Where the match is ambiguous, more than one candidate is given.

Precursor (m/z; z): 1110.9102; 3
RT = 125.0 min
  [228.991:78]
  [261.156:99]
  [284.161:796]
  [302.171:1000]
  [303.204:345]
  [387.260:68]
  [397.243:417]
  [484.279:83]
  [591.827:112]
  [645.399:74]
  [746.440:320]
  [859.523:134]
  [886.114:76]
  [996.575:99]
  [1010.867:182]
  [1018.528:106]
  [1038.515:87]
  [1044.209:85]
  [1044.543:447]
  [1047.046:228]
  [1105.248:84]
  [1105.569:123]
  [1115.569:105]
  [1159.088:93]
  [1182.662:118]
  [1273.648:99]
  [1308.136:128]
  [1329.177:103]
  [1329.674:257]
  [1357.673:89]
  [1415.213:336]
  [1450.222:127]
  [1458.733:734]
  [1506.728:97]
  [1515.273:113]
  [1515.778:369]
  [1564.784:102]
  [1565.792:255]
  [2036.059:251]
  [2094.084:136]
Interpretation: TVTISGDLNLSH(cam)PVNSIEVDGEHITTQIVGK
Probability correct: 30%
Competing matches: anything else 70%
Neutral mass: 3329.709 Da
Labelled peaks: [(284.161, "b(3)-H2O"), (302.171, "b(3)"), (303.204, "y(3)"), (397.243, "b(4)-H2O"), (484.279, "b(5)-H2O"), (591.827, "y(11)++"), (645.399, "y(6)"), (746.440, "y(7)"), (859.523, "y(8)"), (996.575, "y(9)"), (1018.528, "y(19)++"), (1105.248, "precursor-NH3+++"), (1115.569, "y(20)++"), (1159.088, "y(21)++"), (1182.662, "y(11)"), (1329.177, "y(24)++"), (1329.674, "y(24)++ iso1"), (1415.213, "y(26)++"), (1450.222, "y(27)-NH3++"), (1458.733, "y(27)++"), (1515.273, "y(28)++"), (1515.778, "y(28)++ iso1"), (1565.792, "y(29)++"), (2036.059, "y(19)")]

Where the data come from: organism=Caenorhabditis elegans. The study asks how C. elegans encodes a learned salt concentration, and seeks neuronal targets of the kinase PKC-1. Neuron-specific proteins were biotinylated by pan-neuronal TurboID and enriched with streptavidin. Total and phosphopeptide profiles were then compared between pkc-1 loss-of-function mutants and worms expressing gain-of-function pkc-1 pan-neuronally, in triplicate. Sample conditions: material: whole animals, neuronal proteins labelled by TurboID; genotype: pan-neuronal pkc-1(A160E) gain of function; pan-neuronal TurboID; time: young adult; extract: streptavidin-enriched proteins, total peptides. Enzyme: trypsin. The spectra come from Q Exactive HF, and fragmentation was by HCD.